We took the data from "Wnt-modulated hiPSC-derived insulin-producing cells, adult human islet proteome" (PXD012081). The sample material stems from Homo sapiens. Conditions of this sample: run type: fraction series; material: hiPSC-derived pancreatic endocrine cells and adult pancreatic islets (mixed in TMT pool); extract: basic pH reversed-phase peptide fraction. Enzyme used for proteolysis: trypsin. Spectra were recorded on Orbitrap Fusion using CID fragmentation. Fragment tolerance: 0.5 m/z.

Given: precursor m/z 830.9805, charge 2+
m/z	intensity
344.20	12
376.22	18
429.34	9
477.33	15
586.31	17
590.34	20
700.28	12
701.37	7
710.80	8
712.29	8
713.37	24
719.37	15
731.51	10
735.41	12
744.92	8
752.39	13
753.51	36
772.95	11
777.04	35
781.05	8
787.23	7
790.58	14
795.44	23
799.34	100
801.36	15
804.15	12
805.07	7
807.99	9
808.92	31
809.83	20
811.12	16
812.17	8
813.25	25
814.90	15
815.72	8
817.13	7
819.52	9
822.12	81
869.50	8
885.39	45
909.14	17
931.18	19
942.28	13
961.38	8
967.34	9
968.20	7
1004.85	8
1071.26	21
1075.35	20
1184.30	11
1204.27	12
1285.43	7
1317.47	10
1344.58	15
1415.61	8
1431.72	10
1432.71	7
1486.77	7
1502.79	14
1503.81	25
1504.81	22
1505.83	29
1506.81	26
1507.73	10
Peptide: (tmt)-NLENELELTK(tmt)
Match probability: 99%
Other contenders: none
Modified residues: a TMT 6/10/11-plex tag on the N-terminus and a TMT 6/10/11-plex tag on K10; Chemical formula: C67[13C]8H127N15[15N]2O24; Intensity explained: 21%; Bonds covered: 7 of 9; Organism: Homo sapiens; Measured neutral mass: 1659.946 Da
Assigned peaks:
* 376.22 = y1
* 477.33 = y2
* 590.34 = y3
* 719.37 = y4
* 961.38 = y6
* 344.20 = b1
* 586.31 = b3
* 700.28 = b4
* 1285.43 = b9
* 429.34 = a2
* 801.36 = a5
* 822.12 = prec-H2O^2